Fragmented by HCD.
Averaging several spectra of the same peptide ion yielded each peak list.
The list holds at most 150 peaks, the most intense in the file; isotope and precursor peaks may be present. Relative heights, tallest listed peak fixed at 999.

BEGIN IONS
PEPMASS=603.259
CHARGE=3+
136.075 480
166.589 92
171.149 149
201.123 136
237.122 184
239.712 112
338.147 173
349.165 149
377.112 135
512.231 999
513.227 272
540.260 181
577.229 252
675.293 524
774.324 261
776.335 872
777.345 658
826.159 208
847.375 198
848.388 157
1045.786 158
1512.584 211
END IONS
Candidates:
1) VTNM[Oxidation]DPADTATYYCAR 0.90
Calculated mass: 1806.7553 Da; Share of listed intensity explained: 76%; Bond coverage: 7 of 15
Fragment annotation:
136.08 immonium Y
201.12 b(2)+
338.15 y(5)++
349.17 y(3)+
377.11 int(NM[Oxidation]D)
512.23 y(4)+
513.23 b(5)-CH4SO+
577.23 b(5)+
675.29 y(5)+
776.34 y(6)+
777.35 y(6)+ 13C
847.38 y(7)+
848.39 y(7)+ 13C